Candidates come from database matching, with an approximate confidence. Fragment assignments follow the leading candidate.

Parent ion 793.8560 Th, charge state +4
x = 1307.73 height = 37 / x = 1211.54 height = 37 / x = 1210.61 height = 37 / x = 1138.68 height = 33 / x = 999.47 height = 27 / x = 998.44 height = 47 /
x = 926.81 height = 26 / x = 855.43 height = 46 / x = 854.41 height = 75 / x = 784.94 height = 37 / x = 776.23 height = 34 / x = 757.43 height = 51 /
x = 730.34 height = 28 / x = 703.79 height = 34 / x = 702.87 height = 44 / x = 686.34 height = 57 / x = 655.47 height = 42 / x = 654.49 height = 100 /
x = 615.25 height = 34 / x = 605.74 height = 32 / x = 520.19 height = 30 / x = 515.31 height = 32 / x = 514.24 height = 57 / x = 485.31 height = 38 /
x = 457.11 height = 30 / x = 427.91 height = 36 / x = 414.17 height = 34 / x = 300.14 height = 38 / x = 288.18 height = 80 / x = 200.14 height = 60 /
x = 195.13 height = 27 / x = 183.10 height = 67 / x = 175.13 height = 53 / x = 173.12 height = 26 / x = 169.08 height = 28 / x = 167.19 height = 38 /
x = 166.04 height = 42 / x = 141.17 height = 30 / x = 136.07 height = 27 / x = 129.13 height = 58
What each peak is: -
Sequence: not identified
Observed mass: 3171.395 Da

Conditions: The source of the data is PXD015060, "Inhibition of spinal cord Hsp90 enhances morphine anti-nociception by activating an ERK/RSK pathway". Sample organism: Mus musculus. Recorded for this sample: material: spinal cord lysate; extract: SDS-PAGE gel slice, in-gel trypsin digest. Recorded on Orbitrap Fusion Lumos. Fragments were measured at unit resolution, so match them within 0.5 m/z.